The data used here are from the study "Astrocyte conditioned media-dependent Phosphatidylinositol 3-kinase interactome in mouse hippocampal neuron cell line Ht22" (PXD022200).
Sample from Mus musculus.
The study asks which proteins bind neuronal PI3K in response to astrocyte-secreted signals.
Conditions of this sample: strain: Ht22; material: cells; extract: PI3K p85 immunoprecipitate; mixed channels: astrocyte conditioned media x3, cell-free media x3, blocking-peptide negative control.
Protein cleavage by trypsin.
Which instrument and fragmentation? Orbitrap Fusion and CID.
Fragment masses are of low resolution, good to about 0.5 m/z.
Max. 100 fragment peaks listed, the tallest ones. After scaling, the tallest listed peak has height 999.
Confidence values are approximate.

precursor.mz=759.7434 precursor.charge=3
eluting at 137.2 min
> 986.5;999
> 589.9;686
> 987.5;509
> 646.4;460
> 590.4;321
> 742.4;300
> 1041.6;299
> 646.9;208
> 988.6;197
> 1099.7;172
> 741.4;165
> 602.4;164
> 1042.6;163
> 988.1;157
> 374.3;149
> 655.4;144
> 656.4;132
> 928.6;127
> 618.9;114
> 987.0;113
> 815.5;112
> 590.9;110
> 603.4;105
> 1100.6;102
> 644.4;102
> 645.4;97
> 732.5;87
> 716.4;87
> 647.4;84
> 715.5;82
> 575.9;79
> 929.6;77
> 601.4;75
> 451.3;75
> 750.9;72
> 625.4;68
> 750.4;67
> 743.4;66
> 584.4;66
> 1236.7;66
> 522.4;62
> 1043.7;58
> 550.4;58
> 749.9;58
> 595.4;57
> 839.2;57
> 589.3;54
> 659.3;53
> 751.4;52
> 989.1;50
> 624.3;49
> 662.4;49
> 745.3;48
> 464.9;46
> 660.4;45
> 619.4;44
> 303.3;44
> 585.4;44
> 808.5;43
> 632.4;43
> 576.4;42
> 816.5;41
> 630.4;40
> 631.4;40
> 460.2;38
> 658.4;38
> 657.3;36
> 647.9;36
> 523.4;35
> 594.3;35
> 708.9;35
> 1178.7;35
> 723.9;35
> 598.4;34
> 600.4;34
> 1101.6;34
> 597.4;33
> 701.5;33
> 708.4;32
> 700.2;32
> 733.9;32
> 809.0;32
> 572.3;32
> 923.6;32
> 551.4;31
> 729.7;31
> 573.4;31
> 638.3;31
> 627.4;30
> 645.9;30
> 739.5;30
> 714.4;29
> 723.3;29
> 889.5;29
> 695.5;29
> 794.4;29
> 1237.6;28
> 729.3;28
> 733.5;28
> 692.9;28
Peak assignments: 303.3 (y2), 662.4 (y5), 889.5 (y7), 986.5 (y8), 1099.7 (y9), 550.4 (y9++), 1236.7 (y10), 618.9 (y10++), 815.5 (b4), 928.6 (b5), 1041.6 (b6), 1178.7 (b7), 589.9 (b7++), 646.4 (b8++), 808.5 (b11++), 923.6 (b13++), 988.1 (b14++), 644.4 (y5-H2O), 658.4 (a3), 816.5 (b4 isotope), 929.6 (b5 isotope), 1042.6 (b6 isotope), 1100.6 (y9 isotope), 1237.6 (y10 isotope)
Top hit: (itraq8)-AFYEILHLPNLTEEQR (confidence 0.99)
PTMs: an iTRAQ 8-plex tag on the N-terminus | Error: -1.1 ppm | Matched intensity: 42% | Cleavages seen: 9 of 15 | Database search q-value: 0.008 | From protein: Immunoglobulin G-binding protein A (spa, P38507) | Location: 281-296 | Measured neutral mass: 2276.208 Da | Peptide ends: one end was not made by the enzyme | Residues the ladder does not order: A1-E4, N10-L11, T12-E13, Q15-R16